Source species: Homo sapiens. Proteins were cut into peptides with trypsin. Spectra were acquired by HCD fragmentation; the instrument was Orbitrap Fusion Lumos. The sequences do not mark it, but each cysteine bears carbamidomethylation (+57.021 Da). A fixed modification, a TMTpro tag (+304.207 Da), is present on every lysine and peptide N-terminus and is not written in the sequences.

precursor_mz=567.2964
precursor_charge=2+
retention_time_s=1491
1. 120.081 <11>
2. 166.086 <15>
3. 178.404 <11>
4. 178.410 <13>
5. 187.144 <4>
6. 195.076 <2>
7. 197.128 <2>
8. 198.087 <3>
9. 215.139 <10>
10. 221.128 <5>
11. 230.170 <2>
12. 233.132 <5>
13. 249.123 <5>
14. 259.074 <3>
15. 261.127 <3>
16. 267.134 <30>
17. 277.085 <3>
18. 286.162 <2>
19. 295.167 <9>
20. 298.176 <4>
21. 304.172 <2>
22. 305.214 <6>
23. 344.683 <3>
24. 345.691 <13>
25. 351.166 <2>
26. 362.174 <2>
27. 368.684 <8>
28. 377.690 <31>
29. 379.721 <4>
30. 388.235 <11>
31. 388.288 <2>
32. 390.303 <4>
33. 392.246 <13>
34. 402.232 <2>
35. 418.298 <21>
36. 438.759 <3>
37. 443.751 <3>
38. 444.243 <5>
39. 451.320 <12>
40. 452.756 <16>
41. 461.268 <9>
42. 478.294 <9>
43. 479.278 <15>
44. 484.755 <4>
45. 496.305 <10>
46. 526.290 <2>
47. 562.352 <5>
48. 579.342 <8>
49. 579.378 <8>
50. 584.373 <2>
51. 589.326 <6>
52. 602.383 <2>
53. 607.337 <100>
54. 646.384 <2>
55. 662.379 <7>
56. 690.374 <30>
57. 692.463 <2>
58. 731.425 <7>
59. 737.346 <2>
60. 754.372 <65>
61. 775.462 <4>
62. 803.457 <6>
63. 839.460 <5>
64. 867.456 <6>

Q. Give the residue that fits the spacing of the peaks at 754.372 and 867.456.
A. The two peaks differ by 113.084; this matches leucine or isoleucine (L/I), residue mass 113.084.

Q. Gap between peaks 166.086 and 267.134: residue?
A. Observed 101.048, residue mass 101.048, matched to threonine (T).

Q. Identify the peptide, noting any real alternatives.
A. {"SSQM[Oxidation]ITF": 0.99}

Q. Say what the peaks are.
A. 166.086 y1 | 267.134 y2 | 392.246 b1 | 479.278 b2 | 607.337 b3 | 754.372 b4 | 867.456 b5 | 249.123 y2-H2O | 461.268 b2-H2O | 589.326 b3-H2O | 690.374 b4-CH4SO | 737.346 b4-NH3 | 803.457 b5-CH4SO | 579.342 a3 | 839.460 a5 | 187.144 int IT-CO | 197.128 int IT-H2O | 215.139 int IT | 233.132 int M[Oxidation]I-CO | 261.127 int M[Oxidation]I | 362.174 int M[Oxidation]IT | 120.081 imm(F) | 305.214 cleaved tag

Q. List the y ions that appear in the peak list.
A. y1 and y2.